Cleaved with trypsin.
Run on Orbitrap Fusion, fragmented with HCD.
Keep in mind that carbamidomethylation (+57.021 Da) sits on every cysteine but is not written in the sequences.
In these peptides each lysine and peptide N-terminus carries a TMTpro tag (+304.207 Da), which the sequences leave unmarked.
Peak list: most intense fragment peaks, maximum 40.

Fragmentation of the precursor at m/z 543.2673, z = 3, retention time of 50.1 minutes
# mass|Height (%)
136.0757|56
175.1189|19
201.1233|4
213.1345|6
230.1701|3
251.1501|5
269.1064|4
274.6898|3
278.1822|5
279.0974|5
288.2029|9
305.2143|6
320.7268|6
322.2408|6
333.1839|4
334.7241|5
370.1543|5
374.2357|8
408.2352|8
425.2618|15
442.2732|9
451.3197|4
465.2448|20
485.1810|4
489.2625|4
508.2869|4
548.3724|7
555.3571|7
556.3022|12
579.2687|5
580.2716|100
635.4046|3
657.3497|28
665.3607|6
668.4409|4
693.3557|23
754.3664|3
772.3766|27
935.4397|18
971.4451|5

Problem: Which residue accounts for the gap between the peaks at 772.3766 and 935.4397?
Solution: The gap amounts to 163.0631; the matching residue is tyrosine (Y) at residue mass 163.0633.

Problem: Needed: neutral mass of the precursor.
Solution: 1626.780 Da [(m/z − 1.00728) × 3].

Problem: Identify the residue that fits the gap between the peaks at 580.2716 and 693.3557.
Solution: The separation is 113.0841, consistent with leucine or isoleucine (L/I) at residue mass 113.0841.

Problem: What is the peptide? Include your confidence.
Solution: CDIYDTMHLR
Posterior probability: 0.99

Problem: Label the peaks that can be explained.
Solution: 136.0757 Y immonium, 175.1189 y1, 213.1345 y3^2+, 251.1501 int. HL, 269.1064 int. MH, 279.0974 int. YD, 288.2029 y2, 305.2143 cleaved tag, 370.1543 int. TMH, 408.2352 y3-NH3, 425.2618 y3, 465.2448 b1, 485.1810 int. DTMH, 556.3022 y4, 580.2716 b2, 657.3497 y5, 665.3607 a3, 693.3557 b3, 754.3664 y6-H2O, 772.3766 y6, 935.4397 y7, 971.4451 b5

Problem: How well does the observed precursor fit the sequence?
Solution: That is an error of -1.1 ppm, since the calculated m/z is 543.2679.

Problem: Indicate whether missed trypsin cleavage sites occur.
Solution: Zero.